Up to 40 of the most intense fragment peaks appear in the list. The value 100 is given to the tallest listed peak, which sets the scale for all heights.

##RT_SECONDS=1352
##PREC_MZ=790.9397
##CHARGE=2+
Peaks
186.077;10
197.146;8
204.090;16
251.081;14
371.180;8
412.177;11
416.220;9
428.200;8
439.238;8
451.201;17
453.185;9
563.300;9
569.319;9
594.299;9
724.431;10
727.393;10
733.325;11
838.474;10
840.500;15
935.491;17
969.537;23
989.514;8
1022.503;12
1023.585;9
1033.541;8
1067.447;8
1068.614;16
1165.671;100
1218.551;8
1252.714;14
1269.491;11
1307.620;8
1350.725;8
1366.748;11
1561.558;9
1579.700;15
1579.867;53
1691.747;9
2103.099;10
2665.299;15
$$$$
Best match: LTNSPVELREPNVL
Confidence: secure
Formula: C69H117N19O23 | Theoretical neutral mass: 1579.8570 Da | Intensity explained: 34% | Bonds covered: 7 of 13 | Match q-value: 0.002 | Species: Homo sapiens | Measured neutral mass: 1579.865 Da
Peak identities: 840.500 -> y7, 969.537 -> y8, 1068.614 -> y9, 1165.671 -> y10, 1252.714 -> y11, 1366.748 -> y12, 416.220 -> b4, 1350.725 -> b12

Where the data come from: Sample organism: Homo sapiens. Conditions of this sample: run type: fraction series; strain: IHW09013; material: HLA-homozygous B lymphoblastoid cells; medium: RPMI with 15% fetal bovine serum and sodium pyruvate; extract: HLA-DQ-bound peptides (SPVL3 antibody affinity eluate); fraction: RP-HPLC fraction 21. No protease step here; the peptides were measured undigested. The peptides were measured on TripleTOF 5600.